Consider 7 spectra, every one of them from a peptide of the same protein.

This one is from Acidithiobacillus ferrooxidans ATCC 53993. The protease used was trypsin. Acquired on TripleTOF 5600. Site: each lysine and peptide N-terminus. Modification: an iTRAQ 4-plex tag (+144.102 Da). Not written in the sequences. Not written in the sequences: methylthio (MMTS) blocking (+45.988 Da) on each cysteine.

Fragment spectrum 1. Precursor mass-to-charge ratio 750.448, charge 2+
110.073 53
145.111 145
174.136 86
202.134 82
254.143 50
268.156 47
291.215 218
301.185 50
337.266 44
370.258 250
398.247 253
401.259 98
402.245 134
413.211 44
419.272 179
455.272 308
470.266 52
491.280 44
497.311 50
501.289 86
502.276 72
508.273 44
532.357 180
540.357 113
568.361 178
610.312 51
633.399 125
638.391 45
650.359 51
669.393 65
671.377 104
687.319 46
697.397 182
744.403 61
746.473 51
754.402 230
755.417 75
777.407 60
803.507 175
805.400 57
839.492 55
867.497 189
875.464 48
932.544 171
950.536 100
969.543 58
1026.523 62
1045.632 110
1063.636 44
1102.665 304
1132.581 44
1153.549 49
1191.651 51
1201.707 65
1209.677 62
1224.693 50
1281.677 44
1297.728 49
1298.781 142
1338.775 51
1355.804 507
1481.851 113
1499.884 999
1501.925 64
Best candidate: GPVGLEGLTLQK (prob. 99%)
Annotated peaks: {"b4": 455.272, "y9": 1102.665, "b3": 398.247, "a3": 370.258, "y1": 291.215, "b8": 867.497, "b6": 697.397, "y3": 532.357, "y2": 419.272, "b5": 568.361, "y6": 803.507, "y7": 932.544, "y11": 1298.781, "y2-NH3": 402.245, "y4": 633.399, "a5": 540.357, "y8": 1045.632, "b9-H2O": 950.536, "y2-H2O": 401.259, "a1": 174.136, "b1": 202.134, "y10": 1201.707, "b11": 1209.677, "b10-H2O": 1063.636}

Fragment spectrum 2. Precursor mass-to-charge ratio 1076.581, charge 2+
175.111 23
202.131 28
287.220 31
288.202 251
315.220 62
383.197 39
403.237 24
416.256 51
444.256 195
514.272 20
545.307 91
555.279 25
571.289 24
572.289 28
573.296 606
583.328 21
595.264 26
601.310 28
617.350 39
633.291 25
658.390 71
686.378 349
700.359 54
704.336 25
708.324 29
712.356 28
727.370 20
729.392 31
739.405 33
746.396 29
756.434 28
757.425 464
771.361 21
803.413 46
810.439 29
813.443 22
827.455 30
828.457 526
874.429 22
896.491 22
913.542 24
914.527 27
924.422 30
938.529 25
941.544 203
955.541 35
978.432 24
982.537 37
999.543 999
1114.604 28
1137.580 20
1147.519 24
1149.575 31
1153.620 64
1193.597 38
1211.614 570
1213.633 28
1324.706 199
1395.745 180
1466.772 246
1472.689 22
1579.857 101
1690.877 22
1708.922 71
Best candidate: GLEEIAALPDPVGEITDLR (prob. 99%)
Annotated peaks: {"y9": 999.543, "b4": 573.296, "y11": 1211.614, "b7": 828.457, "b6": 757.425, "b5": 686.378, "y2": 288.202, "y14": 1466.772, "b8": 941.544, "y12": 1324.706, "b3": 444.256, "y13": 1395.745, "y15": 1579.857, "a4": 545.307, "y16": 1708.922, "a5": 658.390, "b10": 1153.620, "b2": 315.220, "a3": 416.256, "y7": 803.413, "y5": 617.350, "y11-H2O": 1193.597, "y9-NH3": 982.537, "b6-H2O": 739.405, "a2": 287.220, "y6-NH3": 729.392, "b7-H2O": 810.439, "y6": 746.396, "b1": 202.131, "b4-H2O": 555.279, "y3": 403.237, "a8": 913.542, "y16-H2O": 1690.877}

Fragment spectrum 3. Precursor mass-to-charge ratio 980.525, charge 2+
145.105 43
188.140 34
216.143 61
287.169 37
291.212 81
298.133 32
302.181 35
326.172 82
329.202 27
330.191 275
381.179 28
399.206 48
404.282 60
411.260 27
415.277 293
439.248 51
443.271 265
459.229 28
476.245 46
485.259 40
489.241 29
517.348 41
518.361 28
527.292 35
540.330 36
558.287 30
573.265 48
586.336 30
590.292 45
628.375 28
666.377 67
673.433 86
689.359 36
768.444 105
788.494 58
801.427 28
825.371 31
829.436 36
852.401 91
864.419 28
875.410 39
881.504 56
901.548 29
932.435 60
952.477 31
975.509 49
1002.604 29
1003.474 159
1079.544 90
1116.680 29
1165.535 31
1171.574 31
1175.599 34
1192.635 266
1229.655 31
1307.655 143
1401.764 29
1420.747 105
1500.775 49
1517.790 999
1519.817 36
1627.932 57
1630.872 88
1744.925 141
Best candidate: ANLPLDLVQYVNTAER (prob. 99%)
Annotated peaks: {"y13": 1517.790, "a3": 415.277, "b2": 330.191, "y10": 1192.635, "b3": 443.271, "y11": 1307.655, "y15": 1744.925, "y12": 1420.747, "b6": 768.444, "y9": 1079.544, "y14": 1630.872, "internal PLD": 326.172, "internal PLDLVQ": 666.377, "b1": 216.143, "b7": 881.504, "y13-NH3": 1500.775, "y5-NH3": 573.265, "y4": 476.245, "y5": 590.292, "b4": 540.330, "y6": 689.359, "y10-NH3": 1175.599}

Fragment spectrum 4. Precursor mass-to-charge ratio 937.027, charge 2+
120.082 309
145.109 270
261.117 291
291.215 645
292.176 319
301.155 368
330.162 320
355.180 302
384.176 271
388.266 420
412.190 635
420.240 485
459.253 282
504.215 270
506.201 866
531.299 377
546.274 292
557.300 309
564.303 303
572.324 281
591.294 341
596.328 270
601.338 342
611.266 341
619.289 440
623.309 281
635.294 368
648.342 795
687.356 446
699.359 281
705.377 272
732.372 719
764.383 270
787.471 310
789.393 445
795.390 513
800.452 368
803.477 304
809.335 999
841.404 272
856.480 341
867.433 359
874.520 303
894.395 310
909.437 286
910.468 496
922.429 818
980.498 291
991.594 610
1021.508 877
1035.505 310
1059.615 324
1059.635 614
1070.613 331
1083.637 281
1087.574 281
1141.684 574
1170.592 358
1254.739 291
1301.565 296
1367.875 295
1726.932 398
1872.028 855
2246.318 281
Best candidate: MDDLLGPIAAALQEK (prob. 99%)
Annotated peaks: {"b3": 506.201, "b5": 732.372, "y1": 291.215, "y10": 1141.684, "b6": 789.393, "b4": 619.289, "a4": 591.294, "y6": 803.477, "y7": 874.520, "y11": 1254.739, "tag ion": 145.109}

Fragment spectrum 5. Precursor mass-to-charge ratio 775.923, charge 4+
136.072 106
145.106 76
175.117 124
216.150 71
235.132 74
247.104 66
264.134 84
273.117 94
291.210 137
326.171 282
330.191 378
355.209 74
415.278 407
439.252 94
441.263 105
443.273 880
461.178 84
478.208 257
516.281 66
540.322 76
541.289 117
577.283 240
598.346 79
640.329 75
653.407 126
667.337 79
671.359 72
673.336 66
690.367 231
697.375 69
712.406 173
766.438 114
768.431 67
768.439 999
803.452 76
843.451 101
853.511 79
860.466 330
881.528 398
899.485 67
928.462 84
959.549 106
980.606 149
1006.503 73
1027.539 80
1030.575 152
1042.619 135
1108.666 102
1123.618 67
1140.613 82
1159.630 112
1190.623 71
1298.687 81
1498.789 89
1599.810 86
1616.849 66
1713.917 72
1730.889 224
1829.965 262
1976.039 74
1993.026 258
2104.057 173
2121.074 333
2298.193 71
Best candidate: ANLPLDLVQYVNTAEREAVGILVGMDR (prob. 99%)
Annotated peaks: {"b6": 768.439, "b3": 443.273, "a3": 415.278, "b7": 881.528, "b2": 330.191, "y19": 2121.074, "y8": 860.466, "internal PLD": 326.171, "y17": 1829.965, "y18": 1993.026, "y4": 478.208, "y5": 577.283, "y6": 690.367, "y16": 1730.889, "y19-NH3": 2104.057, "y10": 1030.575, "b8": 980.606, "b5": 653.407, "y1": 175.117, "y11": 1159.630, "y9": 959.549, "b9": 1108.666, "y8-NH3": 843.451, "y12 3+": 439.252, "y2-NH3": 273.117, "y14-NH3": 1498.789, "y15-NH3": 1599.810, "y4-NH3": 461.178, "b20-H2O 2+": 1140.613, "y12-NH3": 1298.687, "b17-NH3 2+": 1027.539, "b4": 540.322, "y7": 803.452, "b20": 2298.193, "b1": 216.150, "y15": 1616.849, "y6-NH3": 673.336}

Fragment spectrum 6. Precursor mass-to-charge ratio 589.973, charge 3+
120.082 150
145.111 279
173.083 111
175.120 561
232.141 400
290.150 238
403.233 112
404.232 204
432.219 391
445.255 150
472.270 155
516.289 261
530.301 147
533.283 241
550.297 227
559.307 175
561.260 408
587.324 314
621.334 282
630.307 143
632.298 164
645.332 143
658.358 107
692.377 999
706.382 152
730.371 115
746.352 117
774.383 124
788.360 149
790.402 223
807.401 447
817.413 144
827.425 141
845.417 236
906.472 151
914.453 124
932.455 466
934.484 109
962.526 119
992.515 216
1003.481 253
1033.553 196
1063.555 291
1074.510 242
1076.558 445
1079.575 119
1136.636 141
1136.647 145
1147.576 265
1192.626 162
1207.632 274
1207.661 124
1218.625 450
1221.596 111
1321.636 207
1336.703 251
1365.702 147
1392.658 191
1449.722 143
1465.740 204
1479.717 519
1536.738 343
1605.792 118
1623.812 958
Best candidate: SAEEAGKDAAFIDR (prob. 99%)
Annotated peaks: {"y6": 692.377, "y1": 175.120, "b10": 1218.625, "y7": 807.401, "b8": 1076.558, "b4": 561.260, "b1": 232.141, "b3": 432.219, "y5": 621.334, "tag ion": 145.111, "b9": 1147.576, "internal AGKD": 516.289, "y11": 1336.703, "y2": 290.150, "y4": 550.297, "a3": 404.232, "y12": 1465.740, "b5": 632.298, "internal GKD": 445.255, "immonium F": 120.082, "b11": 1365.702, "y9": 1136.636, "y10": 1207.661, "y8": 1079.575, "y3": 403.233}

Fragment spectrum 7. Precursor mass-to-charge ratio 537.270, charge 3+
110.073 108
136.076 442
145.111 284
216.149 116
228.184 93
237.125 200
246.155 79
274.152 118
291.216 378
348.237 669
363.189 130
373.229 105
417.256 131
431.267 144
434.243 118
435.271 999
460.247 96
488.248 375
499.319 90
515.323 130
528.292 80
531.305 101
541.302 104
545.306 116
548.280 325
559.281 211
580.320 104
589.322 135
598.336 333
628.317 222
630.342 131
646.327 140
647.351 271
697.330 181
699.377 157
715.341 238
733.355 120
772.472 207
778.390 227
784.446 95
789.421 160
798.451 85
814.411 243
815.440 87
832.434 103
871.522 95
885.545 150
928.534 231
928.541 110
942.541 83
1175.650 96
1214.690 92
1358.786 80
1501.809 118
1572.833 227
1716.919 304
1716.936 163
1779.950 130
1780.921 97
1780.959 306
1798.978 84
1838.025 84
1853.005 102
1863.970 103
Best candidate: EVDASSVMVNASTR (prob. 99%)
Annotated peaks: {"b3": 488.248, "y5": 548.280, "tag ion": 145.111, "y6": 647.351, "b7-H2O": 814.411, "b6-H2O": 715.341, "y7": 778.390, "b5-H2O": 628.317, "b4": 559.281, "b5": 646.327, "b6": 733.355, "b1": 274.152, "y4": 434.243, "a3": 460.247, "a1": 246.155}

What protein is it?
Gamma-glutamyl phosphate reductase (proA, A0A2W1KJN2).

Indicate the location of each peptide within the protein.
SAEEAGKDAAFIDR (57-70), GLEEIAALPDPVGEITDLR (84-102), ANLPLDLVQYVNTAER (171-186), ANLPLDLVQYVNTAEREAVGILVGMDR (171-197), MDDLLGPIAAALQEK (271-285), EVDASSVMVNASTR (359-372), GPVGLEGLTLQK (396-407).

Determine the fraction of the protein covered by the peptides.
They cover 24% of the protein, 101 of its 418 residues.